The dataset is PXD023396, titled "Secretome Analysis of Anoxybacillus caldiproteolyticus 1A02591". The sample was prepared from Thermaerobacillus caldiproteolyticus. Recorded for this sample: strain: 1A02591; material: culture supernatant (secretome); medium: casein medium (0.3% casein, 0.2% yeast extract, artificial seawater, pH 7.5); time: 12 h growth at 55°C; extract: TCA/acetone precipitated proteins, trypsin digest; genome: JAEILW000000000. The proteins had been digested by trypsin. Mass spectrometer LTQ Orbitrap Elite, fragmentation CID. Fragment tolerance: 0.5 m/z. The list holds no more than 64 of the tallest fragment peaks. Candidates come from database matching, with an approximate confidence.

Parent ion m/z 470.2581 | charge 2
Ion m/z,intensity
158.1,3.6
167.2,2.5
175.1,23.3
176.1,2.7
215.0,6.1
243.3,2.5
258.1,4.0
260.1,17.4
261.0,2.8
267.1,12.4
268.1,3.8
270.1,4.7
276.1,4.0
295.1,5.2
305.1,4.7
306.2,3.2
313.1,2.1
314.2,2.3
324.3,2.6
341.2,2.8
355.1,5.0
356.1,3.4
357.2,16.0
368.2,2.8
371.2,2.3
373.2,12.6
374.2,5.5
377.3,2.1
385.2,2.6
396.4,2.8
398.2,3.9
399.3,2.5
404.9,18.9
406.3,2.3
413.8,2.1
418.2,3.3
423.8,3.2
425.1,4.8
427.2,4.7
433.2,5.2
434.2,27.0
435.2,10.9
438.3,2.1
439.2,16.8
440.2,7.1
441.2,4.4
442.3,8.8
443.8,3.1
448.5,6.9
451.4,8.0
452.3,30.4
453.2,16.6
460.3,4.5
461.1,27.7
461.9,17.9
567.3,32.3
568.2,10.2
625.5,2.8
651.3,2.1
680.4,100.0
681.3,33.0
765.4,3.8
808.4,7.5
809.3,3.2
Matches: {"MKLQYTR": "99%"}
Formula: C41H70N12O11S; Monoisotopic mass: 938.5008 Da; Mass error: +0.9 ppm; Explained intensity: 53%; Cleavages seen: 6 of 6; From protein: Phosphoenolpyruvate carboxykinase (ATP) (pckA, A0A7V9Z4I8); Position in protein: 439-445
Fragment assignments:
ion	m/z
y1-NH3	158.1
y1	175.1
y2-H2O	258.1
b2	260.1
y2	276.1
b3-H2O	355.1
b3	373.2
y6²⁺	404.9
y3	439.2
parent-H2O²⁺	461.1
y4	567.3
y4 M+1	568.2
y5	680.4
y5 M+1	681.3
b6	765.4
y6	808.4
y6 M+1	809.3